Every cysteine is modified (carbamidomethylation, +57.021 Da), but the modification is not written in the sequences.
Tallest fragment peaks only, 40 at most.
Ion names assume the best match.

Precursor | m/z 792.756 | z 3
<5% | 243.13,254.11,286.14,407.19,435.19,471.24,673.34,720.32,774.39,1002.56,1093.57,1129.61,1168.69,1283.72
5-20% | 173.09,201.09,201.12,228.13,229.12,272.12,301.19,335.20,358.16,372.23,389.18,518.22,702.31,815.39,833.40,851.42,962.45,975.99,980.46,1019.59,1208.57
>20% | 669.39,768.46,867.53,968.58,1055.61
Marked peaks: 173.09: a2 | 201.09: b2 | 201.12: internal-LS | 229.12: internal-LD | 243.13: internal-LE | 254.11: b3-H2O | 272.12: b3 | 301.19: y3 | 335.20: y7²⁺ | 358.16: internal-ELD | 372.23: y4 | 407.19: a4 | 435.19: b4 | 471.24: internal-LELD | 518.22: b5-H2O | 669.39: y7 | 720.32: b7-H2O | 768.46: y8 | 833.40: b8-H2O | 851.42: b8 | 867.53: y9 | 962.45: b9-H2O | 968.58: y10 | 980.46: b9 | 1055.61: y11 | 1168.69: y12 | 1208.57: b11 | 1283.72: y13
What it could be:
1. EAAYTTTLELDLSTVVPSLAGPK	almost certain, 99%
Elemental formula: C106H174N24O37 | Theoretical neutral mass: 2375.2472 Da | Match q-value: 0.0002 | Source protein: Aconitate hydratase A (acnA, Q0RP21) | Position in protein: 349-371 | Protein's organism: Frankia alni

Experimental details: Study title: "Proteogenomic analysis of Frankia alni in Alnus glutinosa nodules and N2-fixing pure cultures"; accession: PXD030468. The sample derives from Frankia alni. Sample conditions: strain: ACN14a. The proteins had been digested by trypsin. The instrument in this experiment was Q Exactive HF.